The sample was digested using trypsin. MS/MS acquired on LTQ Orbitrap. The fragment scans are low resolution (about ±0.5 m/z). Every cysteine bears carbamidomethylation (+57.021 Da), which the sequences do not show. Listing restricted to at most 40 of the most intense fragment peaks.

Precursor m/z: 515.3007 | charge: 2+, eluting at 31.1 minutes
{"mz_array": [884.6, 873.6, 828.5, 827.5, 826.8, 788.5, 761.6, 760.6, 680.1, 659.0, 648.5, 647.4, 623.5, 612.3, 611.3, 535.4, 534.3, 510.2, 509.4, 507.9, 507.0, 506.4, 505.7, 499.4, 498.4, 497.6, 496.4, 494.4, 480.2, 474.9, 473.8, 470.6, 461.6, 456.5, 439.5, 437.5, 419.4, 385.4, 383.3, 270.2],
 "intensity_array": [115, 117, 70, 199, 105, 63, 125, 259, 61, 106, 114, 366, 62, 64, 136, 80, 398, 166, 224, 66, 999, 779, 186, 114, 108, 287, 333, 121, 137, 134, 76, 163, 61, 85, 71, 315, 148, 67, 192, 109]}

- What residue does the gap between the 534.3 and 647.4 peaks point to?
  The gap is 113.1, which matches leucine or isoleucine (L/I), residue mass 113.1.

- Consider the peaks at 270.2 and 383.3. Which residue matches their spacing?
  The gap equals 113.1 and corresponds to leucine or isoleucine (L/I), which has a residue mass of 113.1.

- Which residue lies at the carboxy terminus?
  Lysine, K.

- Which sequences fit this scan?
  #1 GVILLDGTNK: confident

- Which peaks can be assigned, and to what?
  506.4 [p-H2O^2] | 534.3 [y5] | 647.4 [y6] | 496.4 [b5] | 437.5 [y8^2] | 760.6 [y7] | 383.3 [b4] | 611.3 [b6] | 761.6 [y7+i] | 873.6 [y8] | 648.5 [y6+i] | 270.2 [b3] | 535.4 [y5+i] | 612.3 [b6+i]

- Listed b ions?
  b3, b4, b5 and b6.